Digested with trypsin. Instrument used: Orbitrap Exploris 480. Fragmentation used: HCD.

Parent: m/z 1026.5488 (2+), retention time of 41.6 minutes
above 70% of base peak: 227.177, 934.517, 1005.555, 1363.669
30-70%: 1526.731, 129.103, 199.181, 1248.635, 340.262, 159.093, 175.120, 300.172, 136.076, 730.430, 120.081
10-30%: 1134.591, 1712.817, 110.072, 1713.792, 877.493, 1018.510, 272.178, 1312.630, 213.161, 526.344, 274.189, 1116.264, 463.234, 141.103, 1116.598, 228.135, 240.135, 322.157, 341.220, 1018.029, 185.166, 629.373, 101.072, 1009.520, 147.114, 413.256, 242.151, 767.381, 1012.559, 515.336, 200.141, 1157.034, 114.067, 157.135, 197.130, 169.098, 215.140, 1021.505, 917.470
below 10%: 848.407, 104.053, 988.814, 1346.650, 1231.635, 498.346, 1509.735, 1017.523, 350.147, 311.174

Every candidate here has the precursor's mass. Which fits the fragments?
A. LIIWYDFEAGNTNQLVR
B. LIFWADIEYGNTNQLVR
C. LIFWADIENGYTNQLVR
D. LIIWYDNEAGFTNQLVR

D, which is LIIWYDNEAGFTNQLVR.

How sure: 90%
Fragment annotation: b2 at 227.177, y8 at 934.517, y9 at 1005.555, y12 at 1363.669, y13 at 1526.731, a2 at 199.181, y11 at 1248.635, b3 at 340.262, Imm-W at 159.093, y1 at 175.120, int. IW at 300.172, Imm-Y at 136.076, y6 at 730.430, Imm-F at 120.081, y10 at 1134.591, y14 at 1712.817, y7 at 877.493, int. IW-CO at 272.178, int. LV at 213.161, b4 at 526.344, y2 at 274.189, int. IWY at 463.234, y10-H2O at 1116.598, int. QLV at 341.220, precursor-NH3^2 at 1018.029, int. LV-CO at 185.166, y5 at 629.373, Imm-Q at 101.072, int. IIW at 413.256, int. QL at 242.151, y4 at 515.336, y12-NH3 at 1346.650, a4 at 498.346, precursor-H2O^2 at 1017.523